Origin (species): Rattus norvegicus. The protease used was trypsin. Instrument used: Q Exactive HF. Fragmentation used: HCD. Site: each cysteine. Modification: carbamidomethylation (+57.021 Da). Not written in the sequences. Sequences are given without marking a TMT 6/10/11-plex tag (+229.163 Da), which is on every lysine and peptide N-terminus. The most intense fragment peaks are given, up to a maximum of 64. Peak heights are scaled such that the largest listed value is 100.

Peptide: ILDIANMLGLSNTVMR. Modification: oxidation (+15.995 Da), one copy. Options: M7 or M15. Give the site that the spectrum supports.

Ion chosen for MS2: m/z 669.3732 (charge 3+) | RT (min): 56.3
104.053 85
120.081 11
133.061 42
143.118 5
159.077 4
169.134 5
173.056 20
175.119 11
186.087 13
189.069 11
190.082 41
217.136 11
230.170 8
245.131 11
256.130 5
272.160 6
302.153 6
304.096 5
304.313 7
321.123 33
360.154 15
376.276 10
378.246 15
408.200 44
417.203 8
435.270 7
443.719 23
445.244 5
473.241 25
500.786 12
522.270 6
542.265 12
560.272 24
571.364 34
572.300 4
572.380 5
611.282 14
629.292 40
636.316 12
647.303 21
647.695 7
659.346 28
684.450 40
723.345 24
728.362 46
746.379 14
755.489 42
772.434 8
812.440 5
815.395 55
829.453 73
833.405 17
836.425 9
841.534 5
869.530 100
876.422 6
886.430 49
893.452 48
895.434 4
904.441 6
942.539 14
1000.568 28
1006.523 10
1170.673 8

There is a fit between y6 at 723.345, y8 at 893.452 and b7 at 1000.568 and M15, and none between y6 at 723.345, y8 at 893.452 and b7 at 1000.568 and M7. M15 is the modified position, so the peptide reads ILDIANMLGLSNTVM[Oxidation]R.

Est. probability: 0.99
Peak assignments: 104.053 (imm. M), 175.119 (y1), 230.170 (intact tag), 302.153 (int. MLG), 522.270 (y4), 571.364 (b3), 636.316 (y5), 659.346 (y6-CH4SO), 684.450 (b4), 723.345 (y6), 755.489 (b5), 772.434 (y7-CH4SO), 829.453 (y8-CH4SO), 836.425 (y7), 841.534 (a6), 869.530 (b6), 876.422 (y8-NH3), 893.452 (y8), 942.539 (y9-CH4SO), 1000.568 (b7), 1006.523 (y9), 1170.673 (b9)